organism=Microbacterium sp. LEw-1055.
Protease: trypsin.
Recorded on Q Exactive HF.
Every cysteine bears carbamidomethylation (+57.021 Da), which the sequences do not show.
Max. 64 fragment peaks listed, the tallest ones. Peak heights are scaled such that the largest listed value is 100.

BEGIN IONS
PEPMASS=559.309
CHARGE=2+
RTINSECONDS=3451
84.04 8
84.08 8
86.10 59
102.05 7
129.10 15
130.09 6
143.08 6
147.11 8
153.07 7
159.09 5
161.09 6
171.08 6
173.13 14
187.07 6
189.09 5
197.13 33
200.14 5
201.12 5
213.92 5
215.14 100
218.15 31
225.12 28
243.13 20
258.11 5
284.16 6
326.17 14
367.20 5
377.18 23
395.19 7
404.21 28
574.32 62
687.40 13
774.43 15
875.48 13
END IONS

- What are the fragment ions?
  Imm-E-H2O 84.04, Imm-K-NH3 84.08, Imm-L/I 86.10, a1 102.05, y1-H2O 129.10, y1-NH3 130.09, y1 147.11, int(TS-CO) 161.09, int(TS-H2O) 171.08, int(GE) 187.07, int(TS) 189.09, y2-H2O 200.14, y2-NH3 201.12, a2 215.14, y2 218.15, b2-H2O 225.12, b2 243.13, int(GEA) 258.11, b3-H2O 326.17, y4 404.21, y6 574.32, y7 687.40, y8 774.43, y9 875.48

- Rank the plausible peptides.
  ELTSLGLGEAK 0.99

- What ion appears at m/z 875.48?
  That's y9 at m/z 875.48, in other words the last 9 residues (TSLGLGEAK), charge 1+.